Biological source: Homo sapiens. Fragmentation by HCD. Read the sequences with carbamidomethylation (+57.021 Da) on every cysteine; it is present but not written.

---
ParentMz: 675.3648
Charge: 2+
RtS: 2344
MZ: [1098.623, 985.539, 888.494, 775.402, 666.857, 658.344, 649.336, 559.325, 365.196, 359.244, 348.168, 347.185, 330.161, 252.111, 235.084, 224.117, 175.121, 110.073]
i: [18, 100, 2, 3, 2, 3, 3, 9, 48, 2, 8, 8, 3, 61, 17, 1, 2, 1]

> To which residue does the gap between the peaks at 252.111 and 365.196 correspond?
Taking the difference yields 113.085, in agreement with leucine or isoleucine (L/I), residue mass 113.084.

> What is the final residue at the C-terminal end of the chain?
That is arginine (R).

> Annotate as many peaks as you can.
175.121 = y1 +R, 359.244 = y3 +LA, 559.325 = y5 +AE, 775.402 = y7 +TD, 888.494 = y8 +L, 985.539 = y9 +P, 1098.623 = y10 +L, 252.111 = b2 +NH, 365.196 = b3 +L, 235.084 = b2-NH3, 347.185 = b3-H2O, 348.168 = b3-NH3, 224.117 = a2, 666.857 = precursor-NH3(2+), 110.073 = imm(H)

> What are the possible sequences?
NHLPLTDAELAR - secure, 99%

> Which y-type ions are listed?
y1, y3, y5, y7, y8, y9 and y10.

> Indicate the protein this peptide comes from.
Perilipin-3 (PLIN3, O60664), residues 202 to 213.

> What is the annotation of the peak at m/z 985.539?
The ion observed at m/z 985.539 is y9. It represents the last 9 residues (PLTDAELAR), charge 1+.

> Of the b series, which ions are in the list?
b2 and b3.